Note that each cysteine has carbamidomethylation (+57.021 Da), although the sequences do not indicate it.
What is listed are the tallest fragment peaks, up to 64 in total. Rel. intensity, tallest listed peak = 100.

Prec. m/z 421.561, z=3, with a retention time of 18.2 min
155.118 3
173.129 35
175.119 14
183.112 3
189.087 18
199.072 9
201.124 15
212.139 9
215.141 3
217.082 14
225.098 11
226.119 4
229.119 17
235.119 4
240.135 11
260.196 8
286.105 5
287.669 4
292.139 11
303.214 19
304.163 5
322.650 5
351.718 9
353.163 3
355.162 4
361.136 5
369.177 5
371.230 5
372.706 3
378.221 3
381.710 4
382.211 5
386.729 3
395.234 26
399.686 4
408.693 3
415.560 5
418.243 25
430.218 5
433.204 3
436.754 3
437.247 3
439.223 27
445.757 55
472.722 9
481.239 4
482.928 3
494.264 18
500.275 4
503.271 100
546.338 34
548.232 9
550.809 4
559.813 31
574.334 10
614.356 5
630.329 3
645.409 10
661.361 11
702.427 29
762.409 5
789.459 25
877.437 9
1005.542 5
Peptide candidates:
1) GSLDTSGVKDRK (near certain, 99%)
PTMs: none
Chemical formula: C51H91N17O20
Monoisotopic mass: 1261.6626 Da
Intensity explained: 70%
Cleavages seen: 9 of 11
Protein match: Small ribosomal subunit protein uS12 (rpsL, Q9HWD0)
Protein's organism: Pseudomonas aeruginosa
Observed mass: 1261.661 Da
Residues the ladder does not order: G1-S2, R11-K12
Marked peaks:
503.271  y(9)^2
445.757  y(8)^2
173.129  internal-SL-28
546.338  y(4)
559.813  y(10)^2
702.427  y(6)
395.234  y(7)^2
418.243  y(3)
789.459  y(7)
303.214  y(2)
494.264  y(9)-18^2
189.087  internal-TS
229.119  internal-LD
201.124  internal-SL
217.082  internal-DT
240.135  b(3)-18
645.409  y(5)
199.072  internal-DT-18
351.718  y(6)^2
1005.542  y(9)
361.136  internal-DTSG
415.560  precursor-18^3
355.162  b(4)-18
550.809  y(10)-18^2
183.112  internal-SL-18
437.247  y(8)-17^2
436.754  y(8)-18^2

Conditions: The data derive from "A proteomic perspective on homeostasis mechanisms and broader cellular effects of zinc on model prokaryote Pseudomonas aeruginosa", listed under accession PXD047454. The sample was sourced from Pseudomonas aeruginosa PAO1. Conditions of this sample: material: cells; medium: M9 minimal medium; time: 16 h (mid-log phase). Digest: trypsin. Analysis was carried out on Q Exactive.